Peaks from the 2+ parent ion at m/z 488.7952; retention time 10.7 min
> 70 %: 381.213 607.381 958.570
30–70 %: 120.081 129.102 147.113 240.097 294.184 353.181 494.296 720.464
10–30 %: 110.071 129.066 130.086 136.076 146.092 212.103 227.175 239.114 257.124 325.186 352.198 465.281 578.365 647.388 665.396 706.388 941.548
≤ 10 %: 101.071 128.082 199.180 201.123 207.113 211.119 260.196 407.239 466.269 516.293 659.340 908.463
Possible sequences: {"QQILLSFK": 0.99}
Modified residues: none; Calculated mass: 975.5753 Da; Intensity explained: 70%; Bonds covered: 6 of 7; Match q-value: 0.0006; Precursor neutral mass: 975.576 Da; Residues the ladder does not order: none
Ion assignments:
147.113,y1
294.184,y2
381.213,y3
494.296,y4
607.381,y5
720.464,y6
257.124,b2
129.102,y1-H2O
130.086,y1-NH3
239.114,b2-H2O
240.097,b2-NH3
352.198,b3-H2O
353.181,b3-NH3
465.281,b4-H2O
466.269,b4-NH3
578.365,b5-H2O
665.396,b6-H2O
101.071,a1
199.180,int. IL-CO
201.123,int. LS
227.175,int. IL
120.081,immonium F

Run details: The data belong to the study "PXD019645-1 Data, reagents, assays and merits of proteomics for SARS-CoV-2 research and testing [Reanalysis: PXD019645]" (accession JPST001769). enzyme=trypsin. Tandem mass spectra were obtained on Orbitrap Fusion Lumos.